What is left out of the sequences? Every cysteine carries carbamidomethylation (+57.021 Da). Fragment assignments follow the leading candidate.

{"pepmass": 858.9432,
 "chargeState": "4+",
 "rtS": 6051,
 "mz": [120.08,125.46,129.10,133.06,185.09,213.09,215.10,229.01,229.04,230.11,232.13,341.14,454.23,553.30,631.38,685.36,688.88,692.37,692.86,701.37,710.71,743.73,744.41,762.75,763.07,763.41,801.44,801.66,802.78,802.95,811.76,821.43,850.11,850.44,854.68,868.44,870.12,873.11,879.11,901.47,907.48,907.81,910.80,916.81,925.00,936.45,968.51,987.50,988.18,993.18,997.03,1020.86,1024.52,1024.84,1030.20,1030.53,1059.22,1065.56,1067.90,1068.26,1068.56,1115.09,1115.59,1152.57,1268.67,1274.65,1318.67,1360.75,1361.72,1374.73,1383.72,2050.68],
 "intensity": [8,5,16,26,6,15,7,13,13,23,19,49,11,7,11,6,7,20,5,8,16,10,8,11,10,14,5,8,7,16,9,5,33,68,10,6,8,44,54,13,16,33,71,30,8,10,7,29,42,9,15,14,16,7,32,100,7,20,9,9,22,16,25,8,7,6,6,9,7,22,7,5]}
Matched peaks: 120.08 -> imm. F, 133.06 -> y1, 215.10 -> y2-NH3, 232.13 -> y2, 341.14 -> internal PDQ, 454.23 -> internal LPDQ, 553.30 -> internal PDQLV, 685.36 -> y6, 710.71 -> b20^3, 743.73 -> b21^3, 762.75 -> b22^3, 763.41 -> b8-NH3, 811.76 -> b23^3, 850.11 -> b24^3, 850.44 -> b24^3 13C, 854.68 -> p-NH3^4, 868.44 -> y8-NH3, 879.11 -> b25^3, 916.81 -> b26^3, 925.00 -> b17^2, 968.51 -> b18^2, 987.50 -> b28^3, 997.03 -> b19^2, 1030.20 -> b29^3, 1030.53 -> b29^3 13C, 1065.56 -> b20^2, 1067.90 -> b30^3, 1115.09 -> b21^2, 1115.59 -> b21^2 13C, 1152.57 -> b11, 1274.65 -> b24^2, 1318.67 -> y24-NH3^2, 1374.73 -> b26^2
Best match: (+42.01)-AVAVGRPSNEELRNLSLSGHVGFDSLPDQLVN
Confidence: highly likely
Modified residues: acetylation on the N-terminus
Formula: C148H238N44O50
Theoretical neutral mass: 3431.7433 Da
Mass error: +0.1 ppm
Matched intensity: 56%
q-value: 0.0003
Protein's organism: Homo sapiens
Observed mass: 3431.744 Da

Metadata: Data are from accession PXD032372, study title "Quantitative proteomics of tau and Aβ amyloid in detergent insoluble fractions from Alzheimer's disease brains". The sample material stems from Homo sapiens. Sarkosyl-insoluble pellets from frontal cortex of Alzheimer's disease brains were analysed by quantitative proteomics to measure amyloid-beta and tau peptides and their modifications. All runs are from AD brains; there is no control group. Conditions of this sample: material: frontal cortex; clinical group: Alzheimer's disease. Proteins were subjected to digestion with Lys-N. Data were collected with HCD fragmentation on Orbitrap Eclipse.